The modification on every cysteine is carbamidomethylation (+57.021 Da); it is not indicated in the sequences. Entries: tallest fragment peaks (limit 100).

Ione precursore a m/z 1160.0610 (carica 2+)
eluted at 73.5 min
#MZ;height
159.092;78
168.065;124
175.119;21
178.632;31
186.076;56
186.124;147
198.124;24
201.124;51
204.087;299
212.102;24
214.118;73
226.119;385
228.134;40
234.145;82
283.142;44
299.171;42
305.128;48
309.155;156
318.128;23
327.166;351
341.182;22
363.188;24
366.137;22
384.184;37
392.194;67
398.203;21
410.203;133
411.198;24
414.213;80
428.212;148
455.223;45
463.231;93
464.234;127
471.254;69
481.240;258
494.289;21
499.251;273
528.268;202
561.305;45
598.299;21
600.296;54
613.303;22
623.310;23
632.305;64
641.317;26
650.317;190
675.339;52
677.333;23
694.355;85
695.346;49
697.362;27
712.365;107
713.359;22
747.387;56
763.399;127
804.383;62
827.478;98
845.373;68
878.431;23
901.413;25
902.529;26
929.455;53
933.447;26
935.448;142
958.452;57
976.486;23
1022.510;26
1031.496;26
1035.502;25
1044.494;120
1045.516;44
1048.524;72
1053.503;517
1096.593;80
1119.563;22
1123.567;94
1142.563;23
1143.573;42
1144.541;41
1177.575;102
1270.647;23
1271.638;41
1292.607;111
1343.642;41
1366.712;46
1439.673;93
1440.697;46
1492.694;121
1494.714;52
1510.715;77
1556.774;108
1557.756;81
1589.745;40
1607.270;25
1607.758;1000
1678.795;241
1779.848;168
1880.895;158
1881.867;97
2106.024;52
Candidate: NVPQTTAPAFDELGDIWTESK (0.99)
Molecular formula: C103H155N25O36 | Calculated monoisotopic mass: 2318.1067 Da | Mass error: +0.3 ppm | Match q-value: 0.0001 | Protein: Triadin (PSYICH_LOCUS7369, A0A9P0G8C4) | Protein positions: 289-309 | Organism: Psylliodes chrysocephalus | Measured neutral mass: 2318.107 Da
What each peak is: {"imm W": 159.092, "a2": 186.124, "int. PQ-28": 198.124, "b2": 214.118, "int. PQ": 226.119, "y2": 234.145, "int. PQT-18": 309.155, "int. TES": 318.128, "int. PQT": 327.166, "int. TAPA": 341.182, "y3": 363.188, "int. PQTT": 428.212, "y4": 464.234, "int. PQTTA": 499.251, "b6-18": 623.310, "y5-18": 632.305, "y5": 650.317, "b7-18": 694.355, "b7": 712.365, "y6": 763.399, "y14^2": 804.383, "y7": 878.431, "y8": 935.448, "y9-17": 1031.496, "y19-18^2": 1044.494, "y9": 1048.524, "y19^2": 1053.503, "b11": 1142.563, "y10": 1177.575, "y11": 1292.607, "y12": 1439.673, "y13-18": 1492.694, "y13": 1510.715, "y14-18": 1589.745, "y14": 1607.758, "y15": 1678.795, "y16": 1779.848, "y17": 1880.895, "y19": 2106.024}

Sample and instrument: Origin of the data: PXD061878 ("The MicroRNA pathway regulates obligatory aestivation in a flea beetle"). The sample was obtained from Psylliodes chrysocephalus. Recorded for this sample: material: whole body, adult females (pool of 4). Enzyme used for proteolysis: trypsin. MS/MS on Q Exactive, fragmentation by HCD.